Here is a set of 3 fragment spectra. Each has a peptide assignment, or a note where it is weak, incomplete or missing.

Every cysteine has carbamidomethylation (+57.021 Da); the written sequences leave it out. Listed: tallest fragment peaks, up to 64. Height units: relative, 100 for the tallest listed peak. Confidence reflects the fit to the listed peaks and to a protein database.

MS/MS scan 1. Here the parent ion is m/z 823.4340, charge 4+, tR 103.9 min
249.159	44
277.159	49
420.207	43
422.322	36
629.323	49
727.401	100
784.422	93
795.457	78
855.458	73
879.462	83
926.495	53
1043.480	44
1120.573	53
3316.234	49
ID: IYPVGYFTKENPVKGSPGVPSFAAGPPISEGK
ID confidence: possible, 60%
Fragment ions:
249.159	44	a2
277.159	49	b2
420.207	43	y4
422.322	36	?
629.323	49	y13++
727.401	100	y7
784.422	93	y8
795.457	78	?
855.458	73	y9
879.462	83	?
926.495	53	y10
1043.480	44	?
1120.573	53	?
3316.234	49	?

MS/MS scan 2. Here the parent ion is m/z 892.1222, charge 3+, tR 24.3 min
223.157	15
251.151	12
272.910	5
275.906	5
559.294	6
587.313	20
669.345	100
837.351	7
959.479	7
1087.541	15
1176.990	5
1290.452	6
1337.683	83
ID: TRGPAPSAMPQSRSTESAHAATLPPR
ID confidence: possible, 60%
Fragment ions:
223.157	15	?
251.151	12	?
272.910	5	?
275.906	5	?
559.294	6	?
587.313	20	?
669.345	100	b13++
837.351	7	?
959.479	7	?
1087.541	15	y21-H2O++
1176.990	5	?
1290.452	6	?
1337.683	83	b13

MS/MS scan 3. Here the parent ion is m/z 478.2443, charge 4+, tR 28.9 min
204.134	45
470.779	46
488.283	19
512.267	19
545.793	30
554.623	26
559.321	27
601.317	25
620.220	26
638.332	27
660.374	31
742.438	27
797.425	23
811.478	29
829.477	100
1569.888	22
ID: ETEKFGQGVHHTAGQVGK
ID confidence: probable, 90%
Elemental formula: C82H128N26O27 | Protein match: Suprabasin (SBSN, Q6UWP8) | Location: 274-291 | Species: Homo sapiens
Fragment ions:
204.134	45	y2
470.779	46	?
488.283	19	y5
512.267	19	?
545.793	30	y11++
554.623	26	?
559.321	27	y6
601.317	25	y12-NH3++
620.220	26	?
638.332	27	y13++
660.374	31	y7
742.438	27	?
797.425	23	y8
811.478	29	?
829.477	100	?
1569.888	22	?

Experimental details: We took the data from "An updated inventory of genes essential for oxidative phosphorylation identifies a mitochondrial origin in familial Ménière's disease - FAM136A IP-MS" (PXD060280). Sampled organism(s): Homo sapiens. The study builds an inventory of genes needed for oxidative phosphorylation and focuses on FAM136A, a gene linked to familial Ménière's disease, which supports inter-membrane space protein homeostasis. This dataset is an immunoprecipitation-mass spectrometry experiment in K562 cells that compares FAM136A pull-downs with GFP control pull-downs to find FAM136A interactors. Protein digestion was performed with trypsin. Fragmentation was carried out by HCD, with Orbitrap Exploris 480 as the instrument.